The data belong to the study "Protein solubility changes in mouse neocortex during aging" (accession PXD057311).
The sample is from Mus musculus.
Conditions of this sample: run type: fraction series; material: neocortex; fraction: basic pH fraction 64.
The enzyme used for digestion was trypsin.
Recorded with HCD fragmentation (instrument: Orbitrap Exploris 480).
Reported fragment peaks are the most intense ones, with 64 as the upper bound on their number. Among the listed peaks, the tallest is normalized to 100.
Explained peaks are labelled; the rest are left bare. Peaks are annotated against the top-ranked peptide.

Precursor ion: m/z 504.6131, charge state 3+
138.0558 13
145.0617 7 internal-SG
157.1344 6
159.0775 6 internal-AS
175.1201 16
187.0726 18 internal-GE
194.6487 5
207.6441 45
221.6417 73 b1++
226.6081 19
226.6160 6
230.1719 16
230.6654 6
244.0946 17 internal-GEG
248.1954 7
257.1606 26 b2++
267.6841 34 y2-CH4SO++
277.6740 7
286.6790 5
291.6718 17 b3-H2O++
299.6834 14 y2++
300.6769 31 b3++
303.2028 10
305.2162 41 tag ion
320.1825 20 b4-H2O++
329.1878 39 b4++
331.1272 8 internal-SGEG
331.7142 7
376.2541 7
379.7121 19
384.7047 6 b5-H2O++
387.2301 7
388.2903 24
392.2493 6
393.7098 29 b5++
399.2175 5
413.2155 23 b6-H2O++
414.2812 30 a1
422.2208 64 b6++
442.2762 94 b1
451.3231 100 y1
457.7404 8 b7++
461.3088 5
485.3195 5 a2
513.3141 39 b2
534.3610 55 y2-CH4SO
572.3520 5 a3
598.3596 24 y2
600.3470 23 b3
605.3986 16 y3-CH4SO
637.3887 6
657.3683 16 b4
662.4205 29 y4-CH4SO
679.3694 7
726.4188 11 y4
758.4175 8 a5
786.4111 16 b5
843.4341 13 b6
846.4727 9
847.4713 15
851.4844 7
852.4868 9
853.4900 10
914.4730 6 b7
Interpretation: [+304.2071]-HASGEGAM[+15.9949]K[+304.2071]
Match probability: 99%
Alternative assignments: none in contention
Modified residues: a TMTpro tag on the N-terminus, oxidation on M8 and a TMTpro tag on K9
Elemental formula: C51[13C]14H108N14[15N]4O20S
Precursor error: +7.6 ppm
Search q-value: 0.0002
Protein: Guanylate cyclase soluble subunit beta-1 (Gucy1b1, O54865)
Location: 437-445
Order taken from the database: none